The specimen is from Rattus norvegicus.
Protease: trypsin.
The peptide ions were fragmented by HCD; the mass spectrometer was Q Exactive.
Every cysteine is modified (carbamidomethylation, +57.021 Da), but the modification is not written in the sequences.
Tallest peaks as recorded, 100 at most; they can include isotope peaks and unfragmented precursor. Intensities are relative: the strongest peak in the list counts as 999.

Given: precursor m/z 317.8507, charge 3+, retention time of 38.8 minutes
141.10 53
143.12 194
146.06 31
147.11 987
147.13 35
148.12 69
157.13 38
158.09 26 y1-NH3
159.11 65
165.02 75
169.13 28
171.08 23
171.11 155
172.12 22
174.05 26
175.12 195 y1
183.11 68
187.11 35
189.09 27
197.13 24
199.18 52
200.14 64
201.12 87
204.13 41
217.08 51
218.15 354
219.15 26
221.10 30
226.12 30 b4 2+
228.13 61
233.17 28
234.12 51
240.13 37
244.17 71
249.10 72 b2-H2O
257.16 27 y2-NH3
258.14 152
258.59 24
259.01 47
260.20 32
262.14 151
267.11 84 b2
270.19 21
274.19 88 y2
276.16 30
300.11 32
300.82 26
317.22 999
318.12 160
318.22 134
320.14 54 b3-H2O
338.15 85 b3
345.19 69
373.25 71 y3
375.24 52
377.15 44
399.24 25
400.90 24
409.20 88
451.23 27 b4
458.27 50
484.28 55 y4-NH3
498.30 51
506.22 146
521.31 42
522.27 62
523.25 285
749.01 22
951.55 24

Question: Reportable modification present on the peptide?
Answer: No, there is none to report.

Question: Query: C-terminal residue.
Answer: Residue: arginine (R).

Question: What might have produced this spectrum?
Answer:
- EHALQVVR	secure

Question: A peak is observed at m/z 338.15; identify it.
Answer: m/z 338.15 = b3; the first 3 residues (EHA), charge 1+.

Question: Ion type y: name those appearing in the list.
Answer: y1, y2 and y3.